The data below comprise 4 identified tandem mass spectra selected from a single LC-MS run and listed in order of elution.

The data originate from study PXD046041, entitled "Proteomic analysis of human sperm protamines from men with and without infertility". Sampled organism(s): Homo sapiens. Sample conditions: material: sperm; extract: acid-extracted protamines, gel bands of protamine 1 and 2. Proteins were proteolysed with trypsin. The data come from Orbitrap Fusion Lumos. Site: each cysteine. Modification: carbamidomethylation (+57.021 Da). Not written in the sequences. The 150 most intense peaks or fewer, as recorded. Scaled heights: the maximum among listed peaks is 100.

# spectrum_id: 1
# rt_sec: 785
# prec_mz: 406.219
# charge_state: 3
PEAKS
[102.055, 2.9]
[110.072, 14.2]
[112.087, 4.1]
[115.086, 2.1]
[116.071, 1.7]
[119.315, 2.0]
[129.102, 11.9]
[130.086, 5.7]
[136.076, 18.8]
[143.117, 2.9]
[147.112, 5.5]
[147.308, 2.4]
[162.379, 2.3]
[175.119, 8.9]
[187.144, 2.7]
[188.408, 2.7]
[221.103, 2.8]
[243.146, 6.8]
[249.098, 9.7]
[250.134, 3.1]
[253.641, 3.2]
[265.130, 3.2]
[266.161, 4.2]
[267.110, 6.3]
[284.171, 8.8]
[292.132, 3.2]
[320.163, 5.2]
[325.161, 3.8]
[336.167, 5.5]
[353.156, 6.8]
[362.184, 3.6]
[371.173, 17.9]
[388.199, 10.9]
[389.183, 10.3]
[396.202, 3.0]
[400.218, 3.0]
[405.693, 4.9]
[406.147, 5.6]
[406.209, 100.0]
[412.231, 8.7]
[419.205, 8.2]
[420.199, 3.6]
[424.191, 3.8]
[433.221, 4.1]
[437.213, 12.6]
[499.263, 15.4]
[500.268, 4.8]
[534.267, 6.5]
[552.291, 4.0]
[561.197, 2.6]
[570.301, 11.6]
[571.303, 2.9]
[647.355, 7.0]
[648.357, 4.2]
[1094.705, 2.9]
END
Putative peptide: EHLGPLASGAHK, 0.99
Molecular formula: C53H85N17O16
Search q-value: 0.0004
Observed mass: 1215.635 Da
Residues the ladder does not order: E1-H2, L3-G4, G9-A10
Peak labels:
102.055  a1
110.072  immonium H
129.102  y1-H2O
130.086  y1-NH3
147.112  y1
249.098  b2-H2O
250.134  y5++
266.161  y2-H2O
267.110  b2
284.171  y2
353.156  SGAH internal
362.184  b3-H2O
400.218  p-H2O+++
412.231  y4
419.205  b4-H2O
437.213  b4
499.263  y5
500.268  y5 M+1
534.267  b5
552.291  y6-H2O
570.301  y6
571.303  y6 M+1
647.355  b6
648.357  b6 M+1

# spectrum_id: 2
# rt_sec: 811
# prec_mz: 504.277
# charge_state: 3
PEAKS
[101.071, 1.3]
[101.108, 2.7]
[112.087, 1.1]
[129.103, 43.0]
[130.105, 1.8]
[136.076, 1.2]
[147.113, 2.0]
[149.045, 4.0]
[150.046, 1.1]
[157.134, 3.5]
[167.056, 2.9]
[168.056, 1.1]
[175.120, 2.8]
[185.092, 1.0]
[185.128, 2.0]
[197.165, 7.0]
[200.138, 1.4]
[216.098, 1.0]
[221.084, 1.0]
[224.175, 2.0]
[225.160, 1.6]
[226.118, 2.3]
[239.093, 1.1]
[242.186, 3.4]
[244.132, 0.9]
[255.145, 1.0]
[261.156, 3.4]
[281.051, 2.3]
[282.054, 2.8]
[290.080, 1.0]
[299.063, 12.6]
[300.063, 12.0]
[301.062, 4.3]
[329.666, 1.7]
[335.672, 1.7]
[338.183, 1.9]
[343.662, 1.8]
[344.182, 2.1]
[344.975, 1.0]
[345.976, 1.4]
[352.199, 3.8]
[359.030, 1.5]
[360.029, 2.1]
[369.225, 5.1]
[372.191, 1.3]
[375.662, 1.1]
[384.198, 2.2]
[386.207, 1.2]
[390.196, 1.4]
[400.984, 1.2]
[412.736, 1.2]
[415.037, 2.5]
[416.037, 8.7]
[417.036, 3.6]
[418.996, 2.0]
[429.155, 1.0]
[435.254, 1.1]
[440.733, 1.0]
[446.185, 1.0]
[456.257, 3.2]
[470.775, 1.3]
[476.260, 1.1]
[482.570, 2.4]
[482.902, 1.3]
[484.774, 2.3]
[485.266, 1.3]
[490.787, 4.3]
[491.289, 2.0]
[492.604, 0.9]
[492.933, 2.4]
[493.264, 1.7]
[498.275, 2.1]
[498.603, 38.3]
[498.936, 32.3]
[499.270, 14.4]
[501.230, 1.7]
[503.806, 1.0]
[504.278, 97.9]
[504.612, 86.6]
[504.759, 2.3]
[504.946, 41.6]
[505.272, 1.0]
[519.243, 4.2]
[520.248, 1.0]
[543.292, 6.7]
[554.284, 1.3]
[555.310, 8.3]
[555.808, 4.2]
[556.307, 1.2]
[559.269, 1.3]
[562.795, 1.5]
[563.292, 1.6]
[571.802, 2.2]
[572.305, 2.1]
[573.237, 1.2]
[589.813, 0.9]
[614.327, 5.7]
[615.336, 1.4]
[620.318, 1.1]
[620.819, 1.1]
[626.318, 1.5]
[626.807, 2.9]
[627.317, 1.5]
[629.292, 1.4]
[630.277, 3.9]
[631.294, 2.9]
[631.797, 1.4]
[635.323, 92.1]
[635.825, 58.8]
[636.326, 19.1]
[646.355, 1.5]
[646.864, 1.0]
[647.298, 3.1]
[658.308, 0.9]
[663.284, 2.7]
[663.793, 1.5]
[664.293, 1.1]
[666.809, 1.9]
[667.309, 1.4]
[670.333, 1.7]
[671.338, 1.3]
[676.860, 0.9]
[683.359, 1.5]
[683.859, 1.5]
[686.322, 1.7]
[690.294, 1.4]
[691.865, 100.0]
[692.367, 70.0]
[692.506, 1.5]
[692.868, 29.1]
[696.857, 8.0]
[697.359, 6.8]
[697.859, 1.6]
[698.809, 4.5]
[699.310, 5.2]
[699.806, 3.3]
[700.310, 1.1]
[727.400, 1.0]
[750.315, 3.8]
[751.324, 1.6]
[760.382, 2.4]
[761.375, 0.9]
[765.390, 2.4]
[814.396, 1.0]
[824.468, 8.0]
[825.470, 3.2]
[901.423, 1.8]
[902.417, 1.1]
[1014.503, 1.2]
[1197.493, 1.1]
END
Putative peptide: KLCERPLASSPPR, 0.99
Molecular formula: C64H111N21O19S
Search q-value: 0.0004
Observed mass: 1509.809 Da
Residues the ladder does not order: none
Peak labels:
101.108  a1
112.087  immonium R-NH3
157.134  LA-CO internal
175.120  y1
185.092  SP internal
185.128  LA internal
224.175  b2-H2O
225.160  b2-NH3
242.186  b2
255.145  y2-NH3
290.080  CE internal
335.672  b5-NH3++
344.182  b5++
352.199  y3-NH3
369.225  y3
384.198  b6-NH3++
412.736  y8++
440.733  b7-NH3++
446.185  CER internal
456.257  y4
476.260  b8-NH3++
484.774  b8++
490.787  y9++
491.289  y9++ M+1
498.275  p-H2O+++
498.603  p-NH3+++
498.936  p-NH3+++ M+1
499.270  p-NH3+++ M+2
504.278  p+++
504.612  p+++ M+1
504.946  p+++ M+2
543.292  y5
555.310  y10++
555.808  y10++ M+1
556.307  y10++ M+2
559.269  LCER internal
562.795  b10-H2O++
563.292  b10-NH3++
571.802  b10++
572.305  b10++ M+1
614.327  y6
615.336  y6 M+1
626.318  y11-H2O++
626.807  y11-NH3++
635.323  y11++
635.825  y11++ M+1
636.326  y11++ M+2
670.333  b5-NH3
671.338  b5-NH3 M+1
683.359  y12-NH3++
683.859  y12-NH3++ M+1
691.865  y12++
692.367  y12++ M+1
692.868  y12++ M+2
727.400  y7
824.468  y8
825.470  y8 M+1

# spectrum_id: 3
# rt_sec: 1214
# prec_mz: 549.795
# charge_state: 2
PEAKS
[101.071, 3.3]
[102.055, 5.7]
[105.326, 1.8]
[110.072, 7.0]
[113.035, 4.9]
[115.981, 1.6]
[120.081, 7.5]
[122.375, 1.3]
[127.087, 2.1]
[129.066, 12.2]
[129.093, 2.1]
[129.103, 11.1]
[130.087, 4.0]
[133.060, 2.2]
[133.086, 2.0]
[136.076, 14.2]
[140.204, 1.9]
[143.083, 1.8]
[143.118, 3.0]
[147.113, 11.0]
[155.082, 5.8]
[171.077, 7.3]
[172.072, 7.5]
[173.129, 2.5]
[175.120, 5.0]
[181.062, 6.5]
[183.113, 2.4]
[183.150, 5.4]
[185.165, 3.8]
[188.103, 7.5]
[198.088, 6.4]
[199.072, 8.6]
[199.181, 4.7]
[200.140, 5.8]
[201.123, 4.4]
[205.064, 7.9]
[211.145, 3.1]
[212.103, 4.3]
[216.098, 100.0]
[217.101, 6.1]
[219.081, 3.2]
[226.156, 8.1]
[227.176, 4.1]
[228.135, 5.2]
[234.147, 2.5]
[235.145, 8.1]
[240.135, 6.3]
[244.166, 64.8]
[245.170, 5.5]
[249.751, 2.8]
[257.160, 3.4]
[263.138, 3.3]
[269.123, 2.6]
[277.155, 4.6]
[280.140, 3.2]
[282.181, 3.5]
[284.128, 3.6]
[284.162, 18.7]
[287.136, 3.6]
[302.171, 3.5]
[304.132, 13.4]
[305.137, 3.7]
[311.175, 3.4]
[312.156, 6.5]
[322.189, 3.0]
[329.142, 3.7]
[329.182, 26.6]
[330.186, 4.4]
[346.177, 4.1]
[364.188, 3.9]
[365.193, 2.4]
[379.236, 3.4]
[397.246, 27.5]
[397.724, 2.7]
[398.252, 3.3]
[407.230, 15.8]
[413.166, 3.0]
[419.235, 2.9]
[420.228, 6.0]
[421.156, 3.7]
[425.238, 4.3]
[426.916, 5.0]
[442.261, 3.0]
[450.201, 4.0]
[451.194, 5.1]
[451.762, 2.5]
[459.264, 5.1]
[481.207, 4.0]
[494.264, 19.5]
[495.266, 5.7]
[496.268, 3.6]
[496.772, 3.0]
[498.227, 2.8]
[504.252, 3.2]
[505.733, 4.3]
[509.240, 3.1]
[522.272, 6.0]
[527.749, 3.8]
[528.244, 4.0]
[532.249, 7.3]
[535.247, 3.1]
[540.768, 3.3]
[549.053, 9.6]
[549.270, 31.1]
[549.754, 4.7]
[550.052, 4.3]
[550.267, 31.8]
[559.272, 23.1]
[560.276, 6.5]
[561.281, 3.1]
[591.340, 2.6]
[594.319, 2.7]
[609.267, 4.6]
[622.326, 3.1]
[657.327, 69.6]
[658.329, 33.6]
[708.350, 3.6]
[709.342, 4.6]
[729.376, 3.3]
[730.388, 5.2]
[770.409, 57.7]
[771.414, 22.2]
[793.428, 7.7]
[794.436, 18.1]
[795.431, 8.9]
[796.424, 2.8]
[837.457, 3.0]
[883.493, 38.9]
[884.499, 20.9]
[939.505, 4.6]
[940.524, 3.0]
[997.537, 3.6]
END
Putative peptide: TNLLYSYPK, 0.99
Molecular formula: C52H79N11O15
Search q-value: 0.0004
Observed mass: 1097.575 Da
Residues the ladder does not order: none
Peak labels:
129.103  y1-H2O
130.087  y1-NH3
136.076  immonium Y
147.113  y1
188.103  a2
198.088  b2-H2O
199.072  b2-NH3
199.181  LL-CO internal
200.140  NL-CO internal
216.098  b2
217.101  b2 M+1
226.156  y2-H2O
227.176  LL internal
228.135  NL internal
244.166  y2
245.170  y2 M+1
277.155  LY internal
311.175  b3-H2O
312.156  b3-NH3
329.182  b3
330.186  b3 M+1
346.177  LYS-H2O internal
364.188  LYS internal
407.230  y3
425.238  b4-NH3
494.264  y4
495.266  y4 M+1
496.268  y4 M+2
657.327  y5
658.329  y5 M+1
770.409  y6
771.414  y6 M+1
883.493  y7
884.499  y7 M+1
997.537  y8

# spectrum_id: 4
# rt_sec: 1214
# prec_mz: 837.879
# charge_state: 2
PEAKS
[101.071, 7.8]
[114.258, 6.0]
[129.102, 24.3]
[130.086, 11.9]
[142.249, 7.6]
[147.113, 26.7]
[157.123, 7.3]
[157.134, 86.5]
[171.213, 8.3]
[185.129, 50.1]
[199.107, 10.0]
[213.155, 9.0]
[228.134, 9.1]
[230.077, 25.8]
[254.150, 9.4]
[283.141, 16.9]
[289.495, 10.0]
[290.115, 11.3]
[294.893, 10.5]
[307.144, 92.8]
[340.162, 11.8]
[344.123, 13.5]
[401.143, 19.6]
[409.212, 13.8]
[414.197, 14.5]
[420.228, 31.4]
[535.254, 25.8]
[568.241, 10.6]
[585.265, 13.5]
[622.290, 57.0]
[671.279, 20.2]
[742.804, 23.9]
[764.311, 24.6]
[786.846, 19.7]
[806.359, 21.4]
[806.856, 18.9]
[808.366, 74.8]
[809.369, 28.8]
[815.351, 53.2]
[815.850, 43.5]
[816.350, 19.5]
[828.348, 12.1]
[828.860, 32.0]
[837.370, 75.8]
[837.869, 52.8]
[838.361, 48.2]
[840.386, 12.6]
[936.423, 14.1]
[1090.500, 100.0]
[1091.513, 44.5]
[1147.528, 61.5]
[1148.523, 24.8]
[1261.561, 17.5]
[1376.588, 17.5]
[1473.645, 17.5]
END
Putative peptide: AINDNGPGQWSDICK, 0.99
Molecular formula: C70H107N21O25S
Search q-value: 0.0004
Observed mass: 1673.743 Da
Residues the ladder does not order: A1-I2, P7-G8
Peak labels:
101.071  immonium Q
129.102  y1-H2O
130.086  y1-NH3
147.113  y1
157.134  a2
185.129  b2
228.134  IN internal
230.077  ND internal
283.141  PGQ internal
290.115  y2-NH3
307.144  y2
340.162  GPGQ internal
344.123  NDN internal
401.143  NDNG internal
414.197  b4
420.228  y3
535.254  y4
568.241  b6-NH3
585.265  b6
622.290  y5
671.279  PGQWSD internal
808.366  y6
809.369  y6 M+1
936.423  y7
1090.500  y9
1091.513  y9 M+1
1147.528  y10
1148.523  y10 M+1
1261.561  y11
1376.588  y12